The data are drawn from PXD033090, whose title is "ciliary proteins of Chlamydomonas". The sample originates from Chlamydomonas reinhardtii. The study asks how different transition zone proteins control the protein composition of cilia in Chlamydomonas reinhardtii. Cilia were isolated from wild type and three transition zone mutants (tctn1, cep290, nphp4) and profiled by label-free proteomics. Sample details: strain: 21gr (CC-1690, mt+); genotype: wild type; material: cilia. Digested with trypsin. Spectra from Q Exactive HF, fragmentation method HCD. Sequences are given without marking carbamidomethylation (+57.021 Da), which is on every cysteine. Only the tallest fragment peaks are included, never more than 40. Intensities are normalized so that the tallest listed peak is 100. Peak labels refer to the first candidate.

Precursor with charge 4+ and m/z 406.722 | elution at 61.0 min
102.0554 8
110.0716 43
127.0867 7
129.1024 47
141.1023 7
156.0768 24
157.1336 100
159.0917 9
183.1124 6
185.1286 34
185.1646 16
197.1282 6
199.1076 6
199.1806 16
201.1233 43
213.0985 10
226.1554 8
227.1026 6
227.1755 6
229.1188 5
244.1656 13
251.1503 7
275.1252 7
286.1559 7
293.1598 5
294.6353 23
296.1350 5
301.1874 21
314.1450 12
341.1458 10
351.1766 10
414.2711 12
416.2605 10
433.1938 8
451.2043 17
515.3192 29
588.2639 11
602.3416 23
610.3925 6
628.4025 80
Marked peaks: {"156.0768": "y1 +H", "213.0985": "y2 +G", "314.1450": "y3 +T", "451.2043": "y4 +H", "588.2639": "y5 +H", "294.6353": "y5 2+", "351.1766": "y6 2+ +L", "229.1188": "b2 +DL", "296.1350": "y3-H2O", "433.1938": "y4-H2O", "201.1233": "a2", "341.1458": "PEN internal", "102.0554": "imm(E)", "110.0716": "imm(H)"}
Top candidate: DLKPENILLHHTGH (very strong)
Mods: none; Backbone bonds with an ion: 7 of 13; From protein: Phototropin (PHOT, Q8LPD9); Measured neutral mass: 1622.859 Da; Order not shown by the fragments: D1-L2, K3-L8